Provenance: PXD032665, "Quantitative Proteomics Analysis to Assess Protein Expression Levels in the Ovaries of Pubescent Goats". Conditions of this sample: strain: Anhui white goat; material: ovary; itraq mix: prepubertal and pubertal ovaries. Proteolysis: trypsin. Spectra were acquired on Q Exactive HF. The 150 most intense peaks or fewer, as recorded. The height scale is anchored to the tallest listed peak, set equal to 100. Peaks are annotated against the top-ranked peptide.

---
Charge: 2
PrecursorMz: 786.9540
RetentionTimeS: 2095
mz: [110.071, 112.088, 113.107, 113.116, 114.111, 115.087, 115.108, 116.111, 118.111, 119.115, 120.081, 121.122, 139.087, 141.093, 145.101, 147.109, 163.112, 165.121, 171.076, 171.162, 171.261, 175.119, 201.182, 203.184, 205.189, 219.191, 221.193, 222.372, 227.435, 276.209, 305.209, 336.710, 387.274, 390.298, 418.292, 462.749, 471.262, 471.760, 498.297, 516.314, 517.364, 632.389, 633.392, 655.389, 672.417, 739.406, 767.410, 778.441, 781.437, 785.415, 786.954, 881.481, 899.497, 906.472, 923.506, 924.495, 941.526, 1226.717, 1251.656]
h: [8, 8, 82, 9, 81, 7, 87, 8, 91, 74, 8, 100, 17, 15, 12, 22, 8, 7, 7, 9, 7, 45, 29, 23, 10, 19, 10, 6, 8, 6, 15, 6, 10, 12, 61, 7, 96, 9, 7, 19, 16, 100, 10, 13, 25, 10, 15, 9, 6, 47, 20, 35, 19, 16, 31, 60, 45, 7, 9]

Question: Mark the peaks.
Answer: imm(R-17) = 112.088, reporter ion = 113.107, reporter ion = 113.116, reporter ion = 114.111, reporter ion = 115.108, reporter ion = 116.111, reporter ion = 118.111, reporter ion = 119.115, reporter ion = 121.122, y1 = 175.119, y5(2+) = 336.710, y3 = 387.274, a1 = 390.298, b1 = 418.292, y8-17(2+) = 462.749, y8(2+) = 471.262, y8(2+) 13C = 471.760, y4-18 = 498.297, y4 = 516.314, b2 = 517.364, b3 = 632.389, b3 13C = 633.392, y5-17 = 655.389, y5 = 672.417, p-17(2+) = 778.441, p(2+) = 786.954, y8-18 = 923.506, y8-17 = 924.495, y8 = 941.526

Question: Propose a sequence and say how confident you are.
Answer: (itraq8)-LVDPGDREVLR (0.99)

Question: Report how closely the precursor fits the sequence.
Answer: Against the calculated m/z of 786.9542, the error is -0.2 ppm.

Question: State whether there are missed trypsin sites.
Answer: 1 skipped, after R7.